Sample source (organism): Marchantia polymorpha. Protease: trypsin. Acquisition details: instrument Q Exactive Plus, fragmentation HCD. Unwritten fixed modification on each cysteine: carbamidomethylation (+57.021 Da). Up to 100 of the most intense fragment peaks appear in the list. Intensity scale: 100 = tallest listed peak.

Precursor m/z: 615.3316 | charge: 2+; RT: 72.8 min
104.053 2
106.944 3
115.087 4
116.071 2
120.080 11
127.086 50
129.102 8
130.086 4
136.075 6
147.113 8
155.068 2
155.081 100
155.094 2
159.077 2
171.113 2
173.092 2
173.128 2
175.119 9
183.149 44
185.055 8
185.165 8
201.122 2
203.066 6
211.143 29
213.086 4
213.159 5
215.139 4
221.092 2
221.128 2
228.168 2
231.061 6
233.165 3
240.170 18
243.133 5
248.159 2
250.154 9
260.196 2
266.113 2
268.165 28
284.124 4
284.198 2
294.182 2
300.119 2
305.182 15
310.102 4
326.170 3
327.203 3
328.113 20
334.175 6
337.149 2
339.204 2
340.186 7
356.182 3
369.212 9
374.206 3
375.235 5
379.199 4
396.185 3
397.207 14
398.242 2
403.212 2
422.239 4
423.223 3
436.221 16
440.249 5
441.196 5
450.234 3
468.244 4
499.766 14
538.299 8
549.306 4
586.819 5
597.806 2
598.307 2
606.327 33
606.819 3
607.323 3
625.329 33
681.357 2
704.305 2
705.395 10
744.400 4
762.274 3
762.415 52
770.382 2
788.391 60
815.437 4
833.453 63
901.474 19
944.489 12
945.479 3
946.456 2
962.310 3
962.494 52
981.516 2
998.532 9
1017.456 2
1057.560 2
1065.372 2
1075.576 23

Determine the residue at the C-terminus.
Residue: lysine (K).

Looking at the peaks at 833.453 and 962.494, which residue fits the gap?
The step is 129.041; glutamate (E) has residue mass 129.043 and matches it.

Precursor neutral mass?
1228.649 Da, from (m/z − 1.00728) × 2.

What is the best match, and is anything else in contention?
GPLEAGVGLMGTK (0.99)

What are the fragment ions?
- 104.053: Imm-M
- 127.086: a2
- 129.102: y1-H2O
- 130.086: y1-NH3
- 147.113: y1
- 155.081: b2
- 159.077: GT internal
- 171.113: GL internal
- 183.149: PL-CO internal
- 211.143: PL internal
- 215.139: LE-CO internal
- 240.170: a3
- 243.133: LE internal
- 248.159: y2
- 250.154: b3-H2O
- 268.165: b3
- 305.182: y3
- 327.203: GVGL internal
- 340.186: PLE internal
- 369.212: a4
- 379.199: b4-H2O
- 397.207: b4
- 436.221: y4
- 440.249: a5
- 450.234: b5-H2O
- 468.244: b5
- 549.306: y5
- 586.819: y12++
- 606.327: y6
- 606.819: precursor-NH3++
- 607.323: precursor-NH3++ iso1
- 681.357: b8
- 705.395: y7
- 744.400: y8-H2O
- 762.415: y8
- 815.437: y9-H2O
- 833.453: y9
- 944.489: y10-H2O
- 962.494: y10
- 1057.560: y11-H2O
- 1075.576: y11

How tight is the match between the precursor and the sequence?
The m/z should be 615.3316 in theory, so the error is +0.1 ppm.

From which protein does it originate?
Large ribosomal subunit protein uL3c (AXG93_4491s1200, A0A176WQE3), residues 141 to 153; the same sequence is also encoded elsewhere (other genes: 1).

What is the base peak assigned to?
m/z 155.081 is identified as b2, representing the first 2 residues (GP), charge 1+.

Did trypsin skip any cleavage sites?
The peptide contains none.